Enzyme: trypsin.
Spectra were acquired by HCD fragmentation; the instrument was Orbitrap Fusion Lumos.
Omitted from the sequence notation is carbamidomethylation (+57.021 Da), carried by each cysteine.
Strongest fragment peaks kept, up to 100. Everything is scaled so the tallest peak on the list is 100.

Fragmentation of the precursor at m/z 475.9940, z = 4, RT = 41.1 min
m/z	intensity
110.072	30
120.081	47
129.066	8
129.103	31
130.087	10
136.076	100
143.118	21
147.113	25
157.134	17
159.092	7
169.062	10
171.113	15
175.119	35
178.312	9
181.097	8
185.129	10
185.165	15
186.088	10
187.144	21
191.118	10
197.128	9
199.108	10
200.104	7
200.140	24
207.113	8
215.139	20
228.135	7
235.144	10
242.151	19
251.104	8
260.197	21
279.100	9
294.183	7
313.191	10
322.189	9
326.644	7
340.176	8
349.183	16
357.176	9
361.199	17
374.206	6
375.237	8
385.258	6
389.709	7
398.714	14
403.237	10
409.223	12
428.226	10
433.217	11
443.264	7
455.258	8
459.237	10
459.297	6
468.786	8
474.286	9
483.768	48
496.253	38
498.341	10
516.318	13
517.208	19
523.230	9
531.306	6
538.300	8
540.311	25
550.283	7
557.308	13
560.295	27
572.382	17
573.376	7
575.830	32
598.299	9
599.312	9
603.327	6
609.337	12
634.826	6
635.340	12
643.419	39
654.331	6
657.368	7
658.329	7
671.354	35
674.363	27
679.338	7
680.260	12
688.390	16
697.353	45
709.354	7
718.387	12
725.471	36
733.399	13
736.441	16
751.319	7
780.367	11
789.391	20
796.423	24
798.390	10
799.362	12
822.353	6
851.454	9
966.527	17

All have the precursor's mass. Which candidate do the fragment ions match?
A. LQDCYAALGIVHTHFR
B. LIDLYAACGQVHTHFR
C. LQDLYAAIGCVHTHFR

LQDCYAALGIVHTHFR, candidate A. Compare the matched b and y ions: 17 for A, 8 for B and 11 for C.

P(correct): 0.99
Peak identities:
110.072 → imm(H)
120.081 → imm(F)
136.076 → imm(Y)
175.119 → y1
242.151 → b2
313.191 → internal AALG
322.189 → y2
340.176 → y5-H2O 2+
349.183 → y5 2+
357.176 → b3
389.709 → y6-H2O 2+
398.714 → y6 2+
455.258 → y7 2+
483.768 → y8 2+
517.208 → b4
531.306 → y9-H2O 2+
540.311 → y9 2+
560.295 → y4
575.830 → y10 2+
679.338 → y5-H2O
697.353 → y5
751.319 → b6
796.423 → y6
822.353 → b7
966.527 → y8